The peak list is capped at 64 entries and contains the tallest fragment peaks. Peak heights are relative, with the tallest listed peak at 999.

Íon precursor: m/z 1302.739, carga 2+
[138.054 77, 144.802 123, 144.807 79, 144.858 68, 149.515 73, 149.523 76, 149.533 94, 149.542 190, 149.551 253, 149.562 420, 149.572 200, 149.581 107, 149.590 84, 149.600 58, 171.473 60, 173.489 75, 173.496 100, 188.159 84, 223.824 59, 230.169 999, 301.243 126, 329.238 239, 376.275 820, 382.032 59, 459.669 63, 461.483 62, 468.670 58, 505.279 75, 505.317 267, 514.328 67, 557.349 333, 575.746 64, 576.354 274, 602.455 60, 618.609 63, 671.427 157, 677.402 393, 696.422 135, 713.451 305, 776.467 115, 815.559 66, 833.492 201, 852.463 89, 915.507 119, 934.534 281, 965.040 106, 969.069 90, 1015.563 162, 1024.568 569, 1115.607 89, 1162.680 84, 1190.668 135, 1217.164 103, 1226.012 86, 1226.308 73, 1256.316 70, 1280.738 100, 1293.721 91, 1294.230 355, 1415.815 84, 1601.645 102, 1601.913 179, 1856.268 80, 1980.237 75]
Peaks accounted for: 376.275 y1 +K(tmt), 505.317 y2 +E, 576.354 y3 +A, 677.402 y4 +T, 776.467 y5 +V, 833.492 y6 +G, 934.534 y7 +T, 1024.568 y18^2, 329.238 b1 +(tmt)-V, 557.349 b3 +LD, 713.451 b4 +R, 1190.668 b9, 1015.563 y18-18^2, 696.422 b4-17, 301.243 a1, 1162.680 a9, 1294.230 precursor-17^2, 230.169 whole tag
Peptide call: (tmt)-VLDRPGPPEGPVQVTGVTAEK(tmt) (99%)
Formula: C110[13C]8H196N28[15N]2O35
Theoretical neutral mass: 2603.4688 Da
Matched intensity: 56%

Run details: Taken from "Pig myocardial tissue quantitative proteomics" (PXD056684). The sample originates from Sus scrofa domesticus. Sample conditions: strain: Large White; material: myocardial tissue. Proteins were cut into peptides with trypsin. Acquisition: HCD on Orbitrap Fusion.